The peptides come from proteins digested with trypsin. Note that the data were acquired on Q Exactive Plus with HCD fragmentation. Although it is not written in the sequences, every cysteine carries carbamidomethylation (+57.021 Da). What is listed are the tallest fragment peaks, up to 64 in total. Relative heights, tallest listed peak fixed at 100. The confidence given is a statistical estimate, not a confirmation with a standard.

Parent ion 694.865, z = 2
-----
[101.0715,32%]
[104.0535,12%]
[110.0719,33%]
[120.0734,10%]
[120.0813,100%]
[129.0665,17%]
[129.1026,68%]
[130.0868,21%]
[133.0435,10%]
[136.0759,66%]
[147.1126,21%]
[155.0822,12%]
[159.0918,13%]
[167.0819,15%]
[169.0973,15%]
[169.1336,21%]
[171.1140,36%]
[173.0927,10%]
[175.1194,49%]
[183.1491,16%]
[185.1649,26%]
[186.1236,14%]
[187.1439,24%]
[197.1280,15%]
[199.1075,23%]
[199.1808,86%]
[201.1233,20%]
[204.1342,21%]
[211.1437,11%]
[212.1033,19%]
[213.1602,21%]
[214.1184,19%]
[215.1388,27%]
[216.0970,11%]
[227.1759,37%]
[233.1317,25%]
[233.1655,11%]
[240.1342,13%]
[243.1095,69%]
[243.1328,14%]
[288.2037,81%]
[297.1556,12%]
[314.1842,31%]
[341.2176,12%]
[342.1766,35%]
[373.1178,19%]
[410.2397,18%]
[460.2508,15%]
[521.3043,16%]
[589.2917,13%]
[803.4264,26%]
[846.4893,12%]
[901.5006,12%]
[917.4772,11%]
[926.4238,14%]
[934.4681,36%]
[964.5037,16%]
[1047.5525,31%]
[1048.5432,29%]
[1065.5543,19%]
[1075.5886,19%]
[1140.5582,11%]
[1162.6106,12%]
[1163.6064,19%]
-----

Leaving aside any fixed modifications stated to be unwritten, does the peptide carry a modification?
No, none to report.

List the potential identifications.
- AGNVLMTLEGDIR, probability 0.99

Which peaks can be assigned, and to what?
175.1194  y1+
288.2037  y2+
460.2508  y4+
589.2917  y5+
803.4264  y7+
934.4681  y8+
1047.5525  y9+
129.0665  b2+
243.1095  b3+
342.1766  b4+
101.0715  a2+
314.1842  a4+
104.0535  M immonium
1048.5432  y9+ 13C